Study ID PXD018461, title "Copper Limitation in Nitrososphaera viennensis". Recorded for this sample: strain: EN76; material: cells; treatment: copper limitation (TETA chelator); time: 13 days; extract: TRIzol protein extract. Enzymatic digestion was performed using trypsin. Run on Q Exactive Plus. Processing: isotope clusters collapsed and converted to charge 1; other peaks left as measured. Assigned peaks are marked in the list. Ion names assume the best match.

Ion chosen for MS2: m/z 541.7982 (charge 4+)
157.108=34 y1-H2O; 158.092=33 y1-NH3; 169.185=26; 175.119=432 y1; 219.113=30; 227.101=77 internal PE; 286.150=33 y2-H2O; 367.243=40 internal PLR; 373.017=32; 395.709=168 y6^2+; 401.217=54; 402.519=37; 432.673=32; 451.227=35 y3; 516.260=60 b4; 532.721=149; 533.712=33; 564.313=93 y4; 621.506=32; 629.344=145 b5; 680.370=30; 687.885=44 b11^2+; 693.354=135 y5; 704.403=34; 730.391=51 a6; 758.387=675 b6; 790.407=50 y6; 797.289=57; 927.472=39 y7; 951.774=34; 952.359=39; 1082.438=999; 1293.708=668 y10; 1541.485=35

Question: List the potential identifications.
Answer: VREMIELPLRHPEIFER
P(correct): 0.99

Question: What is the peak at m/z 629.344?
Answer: You are looking at b5 at m/z 629.344, which corresponds to the first 5 residues (VREMI), charge 1+.

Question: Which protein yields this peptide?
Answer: AAA family ATPase, CDC48 subfamily (cdc48-5, A0A060HSK4), residues 198 to 214.

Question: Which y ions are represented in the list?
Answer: y1, y3, y4, y5, y6, y7 and y10.

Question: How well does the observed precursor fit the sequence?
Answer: Expected m/z 541.7978; deviation +0.7 ppm.